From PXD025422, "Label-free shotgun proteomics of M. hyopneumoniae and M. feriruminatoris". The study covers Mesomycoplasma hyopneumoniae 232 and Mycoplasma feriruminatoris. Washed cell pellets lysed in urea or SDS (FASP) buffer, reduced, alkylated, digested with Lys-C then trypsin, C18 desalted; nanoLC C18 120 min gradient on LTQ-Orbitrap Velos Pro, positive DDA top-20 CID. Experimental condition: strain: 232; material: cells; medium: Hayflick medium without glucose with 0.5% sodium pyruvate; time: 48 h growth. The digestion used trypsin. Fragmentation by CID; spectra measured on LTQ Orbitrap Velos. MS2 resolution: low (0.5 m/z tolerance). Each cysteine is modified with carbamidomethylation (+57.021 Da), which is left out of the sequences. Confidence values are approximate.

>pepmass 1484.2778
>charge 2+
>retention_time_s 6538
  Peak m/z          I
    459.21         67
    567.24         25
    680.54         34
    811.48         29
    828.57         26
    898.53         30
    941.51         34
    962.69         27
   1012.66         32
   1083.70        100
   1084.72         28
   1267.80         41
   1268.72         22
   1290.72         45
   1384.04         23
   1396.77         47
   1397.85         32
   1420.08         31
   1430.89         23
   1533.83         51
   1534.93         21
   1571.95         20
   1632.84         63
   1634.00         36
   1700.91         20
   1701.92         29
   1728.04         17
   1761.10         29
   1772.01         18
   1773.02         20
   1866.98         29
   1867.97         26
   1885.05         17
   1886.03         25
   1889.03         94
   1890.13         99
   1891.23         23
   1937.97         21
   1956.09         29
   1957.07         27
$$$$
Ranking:
1. EGSDLTLVTYGAQVHEAIAAIQQLPNTK (90%)
Mods: none | Molecular formula: C130H211N35O44 | Calculated mass: 2966.5349 Da | Intensity explained: 81% | Bond coverage: 13 of 27 | Organism: Mesomycoplasma hyopneumoniae | Measured neutral mass: 2966.541 Da | Order not fixed by the main ion series: G2-Y10, G11-A12, Q22-L24, P25-K28
Fragment matches: 1083.70: y10, 1890.13: y18 isotope, 1889.03: y18, 459.21: y4, 1632.84: y15, 1533.83: y14, 1396.77: y13, 1267.80: y12, 1634.00: y15 isotope, 941.51: y8, 1012.66: y9, 1397.85: y13 isotope, 1420.08: y27++, 898.53: b9-H2O, 811.48: y7-NH3, 1866.98: b18-H2O, 1956.09: b19, 1761.10: y16, 1084.72: y10 isotope, 1957.07: b19 isotope, 828.57: y7, 1886.03: b18 isotope, 1268.72: y12 isotope, 1534.93: y14 isotope, 1937.97: b19-H2O, 1571.95: b15, 1700.91: b16, 1773.02: b17 isotope, 1772.01: b17, 1885.05: b18